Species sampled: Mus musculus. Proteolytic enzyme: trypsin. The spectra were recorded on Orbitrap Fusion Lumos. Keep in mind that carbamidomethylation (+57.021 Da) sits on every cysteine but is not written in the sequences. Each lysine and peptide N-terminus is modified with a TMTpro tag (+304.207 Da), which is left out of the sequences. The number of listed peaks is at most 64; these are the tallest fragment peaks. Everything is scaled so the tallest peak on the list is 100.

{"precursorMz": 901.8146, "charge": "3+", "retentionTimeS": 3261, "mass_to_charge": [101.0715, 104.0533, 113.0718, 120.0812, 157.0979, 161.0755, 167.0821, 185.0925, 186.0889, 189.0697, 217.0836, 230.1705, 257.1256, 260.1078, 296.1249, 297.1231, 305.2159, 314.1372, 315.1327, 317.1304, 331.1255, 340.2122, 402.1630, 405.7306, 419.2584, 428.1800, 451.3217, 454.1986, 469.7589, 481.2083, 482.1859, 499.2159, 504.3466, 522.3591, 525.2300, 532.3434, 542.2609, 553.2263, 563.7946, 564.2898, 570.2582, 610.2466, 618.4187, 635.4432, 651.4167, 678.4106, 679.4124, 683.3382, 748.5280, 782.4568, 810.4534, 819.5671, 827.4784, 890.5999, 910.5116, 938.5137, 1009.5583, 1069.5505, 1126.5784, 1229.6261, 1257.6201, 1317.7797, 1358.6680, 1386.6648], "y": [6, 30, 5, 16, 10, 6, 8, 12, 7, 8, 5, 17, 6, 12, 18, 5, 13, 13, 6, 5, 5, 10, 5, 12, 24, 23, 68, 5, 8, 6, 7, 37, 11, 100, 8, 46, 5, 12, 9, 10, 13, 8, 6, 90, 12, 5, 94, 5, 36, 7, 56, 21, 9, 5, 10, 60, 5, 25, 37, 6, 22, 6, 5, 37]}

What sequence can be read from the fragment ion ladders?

Precursor at m/z 901.8146 and 3+, hence neutral mass 2702.422 Da.

y-ion series, C-terminus onward, starting at 19.018 (water plus a proton):
y1 451.3217: +432.3039 = K(+304.21)
y2 522.3591: +71.0374 = A
y3 635.4432: +113.0841 = L/I
y4 748.5280: +113.0848 = L/I
y5 819.5671: +71.0391 = A
y6 890.5999: +71.0328 = A
y ion 1317.7797: +427.1798 = residues not identified by this step
Final y -> MH+: 1385.65 = residues not identified by this step

b ions in order from the N-terminus, measured from a proton (1.007):
b1 419.2584: +418.2511 = N with the terminal +304.21
b2 532.3434: +113.0850 = L/I
b3 679.4124: +147.0690 = F
b4 810.4534: +131.0410 = M
b5 938.5137: +128.0603 = Q
b6 1069.5505: +131.0368 = M
b7 1126.5784: +57.0279 = G
b8 1257.6201: +131.0417 = M
b9 1386.6648: +129.0447 = E

Putting the steps together: NLFMQMGME<427.1798>AALLAK. This is not a full sequence. Mass does not tell L from I, so L stands for either.

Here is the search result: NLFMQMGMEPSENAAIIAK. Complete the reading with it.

PSEN weighs 427.170, for the gap of 427.1798.
Calculated mass 2702.409 Da; observed 2702.422 Da.

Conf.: confident, 99%
Peak assignments:
101.0715,imm Q
104.0533,imm M
120.0812,imm F
157.0979,internal-PS-CO
161.0755,internal-MG-CO
167.0821,internal-PS-H2O
185.0925,internal-PS
186.0889,internal-NA
189.0697,internal-MG
217.0836,internal-SE
257.1256,internal-NAA
260.1078,internal-MQ
296.1249,internal-EPS-H2O
297.1231,internal-ENA-H2O
305.2159,tag ion
314.1372,internal-EPS
315.1327,internal-ENA
317.1304,internal-QMG
331.1255,internal-SEN
402.1630,internal-SENA
419.2584,b1
428.1800,internal-PSEN
451.3217,y1
499.2159,internal-PSENA
504.3466,a2
522.3591,y2
532.3434,b2
570.2582,internal-PSENAA
618.4187,y3-NH3
635.4432,y3
651.4167,a3
679.4124,b3
748.5280,y4
782.4568,a4
810.4534,b4
819.5671,y5
890.5999,y6
910.5116,a5
938.5137,b5
1069.5505,b6
1126.5784,b7
1229.6261,a8
1257.6201,b8
1317.7797,y10
1358.6680,a9
1386.6648,b9